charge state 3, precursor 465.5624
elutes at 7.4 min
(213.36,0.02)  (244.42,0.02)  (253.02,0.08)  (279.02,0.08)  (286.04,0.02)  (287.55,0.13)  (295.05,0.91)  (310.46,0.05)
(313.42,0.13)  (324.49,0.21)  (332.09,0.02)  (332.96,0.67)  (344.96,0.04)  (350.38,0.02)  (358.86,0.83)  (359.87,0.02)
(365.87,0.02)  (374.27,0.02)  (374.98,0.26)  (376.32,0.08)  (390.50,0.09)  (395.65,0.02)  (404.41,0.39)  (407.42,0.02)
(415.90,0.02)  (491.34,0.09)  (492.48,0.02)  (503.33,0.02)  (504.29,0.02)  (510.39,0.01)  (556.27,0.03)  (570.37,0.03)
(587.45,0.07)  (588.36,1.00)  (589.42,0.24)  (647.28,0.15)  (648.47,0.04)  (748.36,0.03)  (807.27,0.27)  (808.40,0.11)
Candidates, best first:
1. [TMT6plex]-C[Carbamidomethyl]PC[Carbamidomethyl]C[Carbamidomethyl]PDK[TMT6plex] - 99%
Theoretical neutral mass: 1393.6558 Da
Mass error: +6.8 ppm
Cleavages seen: 5 of 6
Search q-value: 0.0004
Protein: Lipolysis-stimulated lipoprotein receptor (LSR, Q86X29)
Residues: 295-301
What each peak is: 295.05 -> y3++, 374.98 -> y4++, 376.32 -> y1, 404.41 -> b4++, 491.34 -> y2, 492.48 -> y2 iso1, 503.33 -> y6++, 570.37 -> y3-H2O, 588.36 -> y3, 589.42 -> y3 iso1, 647.28 -> b3, 648.47 -> b3 iso1, 748.36 -> y4, 807.27 -> b4, 808.40 -> b4 iso1

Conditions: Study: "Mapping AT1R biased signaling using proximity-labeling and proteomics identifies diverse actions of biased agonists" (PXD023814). Organism(s): Homo sapiens. Sample conditions: material: cells (streptavidin-enriched proximity-labeled proteins); genotype: doxycycline-inducible AT1R-APEX overexpression; extract: biotin-streptavidin enrichment; method: TMT multiplexed labeling, Orbitrap. Cleaved with trypsin. These are CID spectra. Fragment tolerance: 0.5 m/z.